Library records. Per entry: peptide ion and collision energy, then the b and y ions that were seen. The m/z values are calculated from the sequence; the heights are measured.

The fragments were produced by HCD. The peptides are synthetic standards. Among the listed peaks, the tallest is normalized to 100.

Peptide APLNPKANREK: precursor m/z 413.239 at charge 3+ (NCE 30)
(147.113;3) = y1
(169.097;11) = b2
(309.172;8) = y5++
(373.219;11) = y6++
(421.746;87) = y7++
(478.767;69) = y8++
(535.309;85) = y9++
(546.299;13) = y4
(583.836;100) = y10++
(617.337;39) = y5
(745.432;8) = y6
(842.484;45) = y7
(956.527;10) = y8

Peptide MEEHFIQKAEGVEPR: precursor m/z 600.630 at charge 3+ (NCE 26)
(175.119;5) = y1
(261.090;25) = b2
(272.172;100) = y2
(343.677;1) = y6++
(379.196;4) = y7++
(390.133;8) = b3
(401.214;10) = y3
(443.243;19) = y8++
(458.205;4) = b7++
(500.283;9) = y4
(507.272;9) = y9++
(522.253;13) = b8++
(527.192;14) = b4
(557.304;67) = y5
(557.771;54) = b9++
(563.814;20) = y10++
(622.292;46) = b10++
(637.349;45) = y11++
(650.803;6) = b11++
(674.260;22) = b5
(686.347;73) = y6
(700.337;8) = b12++
(705.878;38) = y12++
(757.384;57) = y7
(764.859;49) = b13++
(770.399;43) = y13++
(787.344;27) = b6
(813.385;2) = b14++
(834.921;26) = y14++
(885.479;11) = y8
(915.403;38) = b7
(1013.537;3) = y9
(1043.498;6) = b8
(1126.621;2) = y10

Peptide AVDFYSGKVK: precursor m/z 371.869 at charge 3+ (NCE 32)
(147.113;28) = y1
(171.113;29) = b2
(246.181;23) = y2
(286.140;11) = b3
(341.200;5) = y6++
(374.276;10) = y3
(414.734;3) = y7++
(431.298;30) = y4
(472.248;2) = y8++
(518.330;100) = y5
(681.393;79) = y6
(828.461;7) = y7
(943.488;6) = y8

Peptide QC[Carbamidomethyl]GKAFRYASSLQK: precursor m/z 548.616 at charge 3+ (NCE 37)
(147.113;100) = y1
(275.171;20) = y2
(289.096;12) = b2
(346.118;7) = b3
(388.255;6) = y3
(475.287;3) = y4
(550.298;10) = y9++
(562.320;10) = y5
(585.280;4) = b10++
(585.817;32) = y10++
(628.796;8) = b11++
(633.357;8) = y6
(649.864;8) = y11++
(678.375;34) = y12++
(685.338;23) = b12++
(749.367;11) = b13++
(758.390;15) = y13++
(796.420;6) = y7
(1099.589;4) = y9
(1170.627;4) = y10
(1256.584;4) = b11
(1369.668;4) = b12

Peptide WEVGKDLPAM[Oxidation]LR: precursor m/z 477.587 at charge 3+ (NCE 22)
(302.168;50) = y5++
(316.129;28) = b2
(358.174;1) = b6++
(358.710;3) = y6++
(414.716;8) = b7++
(415.198;4) = b3
(435.238;4) = y3
(463.243;3) = b8++
(480.271;3) = y8++
(506.276;11) = y4
(508.781;23) = y9++
(558.316;100) = y10++
(603.328;54) = y5
(622.837;46) = y11++
(715.341;5) = b6
(716.412;3) = y6
(828.425;8) = b7
(831.439;7) = y7

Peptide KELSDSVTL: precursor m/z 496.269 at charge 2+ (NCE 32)
(132.102;58) = y1
(233.150;100) = y2
(258.145;6) = b2
(371.229;10) = b3
(430.722;10) = b8++
(458.261;7) = b4
(573.288;17) = b5
(660.320;41) = b6
(759.388;60) = b7
(860.436;18) = b8

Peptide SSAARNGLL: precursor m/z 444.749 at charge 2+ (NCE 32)
(132.102;46) = y1
(175.071;28) = b2
(245.186;4) = y2
(246.108;3) = b3
(322.198;3) = y6++
(322.659;5) = b7++
(473.247;7) = b5
(572.352;15) = y5
(587.290;5) = b6
(643.389;54) = y6
(644.311;57) = b7
(714.426;100) = y7
(757.395;42) = b8
(801.458;14) = y8

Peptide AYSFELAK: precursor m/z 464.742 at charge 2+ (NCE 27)
(147.113;6) = y1
(218.150;9) = y2
(235.108;26) = b2
(322.140;4) = b3
(331.234;9) = y3
(429.224;5) = y7++
(460.277;10) = y4
(607.345;16) = y5
(694.377;100) = y6
(857.440;8) = y7

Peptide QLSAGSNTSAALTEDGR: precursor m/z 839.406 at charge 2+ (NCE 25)
(175.119;13) = y1
(232.140;36) = y2
(242.150;68) = b2
(329.182;20) = b3
(347.167;20) = y3
(400.219;13) = b4
(457.241;9) = b5
(476.210;40) = y4
(577.258;97) = y5
(611.289;8) = y12++
(639.800;8) = y13++
(675.318;10) = y14++
(690.342;53) = y6
(718.834;38) = y15++
(759.363;9) = b8
(761.379;80) = y7
(775.376;12) = y16++
(832.416;54) = y8
(917.432;7) = b10
(919.448;90) = y9
(988.469;8) = b11
(1020.496;53) = y10
(1101.553;6) = b12
(1134.539;48) = y11
(1221.571;35) = y12
(1278.592;93) = y13
(1349.629;54) = y14
(1436.661;100) = y15

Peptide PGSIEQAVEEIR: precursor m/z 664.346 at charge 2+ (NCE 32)
(155.081;29) = b2
(175.119;26) = y1
(242.114;52) = b3
(288.203;35) = y2
(355.198;21) = b4
(417.246;13) = y3
(484.240;25) = b5
(487.251;2) = y8++
(546.288;30) = y4
(612.299;13) = b6
(615.820;2) = y11++
(645.357;37) = y5
(683.336;13) = b7
(716.394;57) = y6
(782.404;8) = b8
(844.452;62) = y7
(911.447;4) = b9
(973.495;100) = y8
(1040.490;8) = b10
(1086.579;23) = y9
(1153.573;4) = b11
(1173.611;26) = y10
(1230.632;37) = y11

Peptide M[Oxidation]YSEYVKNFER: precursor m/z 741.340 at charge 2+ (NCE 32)
(175.119;28) = y1
(304.162;9) = y2
(311.106;50) = b2
(398.138;20) = b3
(451.230;16) = y3
(478.253;11) = y7++
(527.181;11) = b4
(542.775;10) = y8++
(565.273;56) = y4
(586.291;45) = y9++
(667.822;17) = y10++
(690.244;5) = b5
(693.368;85) = y5
(789.312;2) = b6
(792.436;68) = y6
(955.500;80) = y7
(1084.542;47) = y8
(1171.574;100) = y9
(1334.638;15) = y10

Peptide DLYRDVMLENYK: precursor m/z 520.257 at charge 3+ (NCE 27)
(147.113;2) = y1
(229.118;9) = b2
(310.176;5) = y2
(332.158;3) = b5++
(333.676;5) = y5++
(381.693;3) = b6++
(399.197;3) = y6++
(424.219;7) = y3
(447.213;1) = b7++
(548.283;1) = b4
(553.262;22) = y4
(584.295;6) = y9++
(663.310;15) = b5
(665.827;92) = y10++
(666.346;100) = y5
(722.369;2) = y11++
(762.378;33) = b6
(797.386;18) = y6
(893.419;15) = b7
(1006.503;1) = b8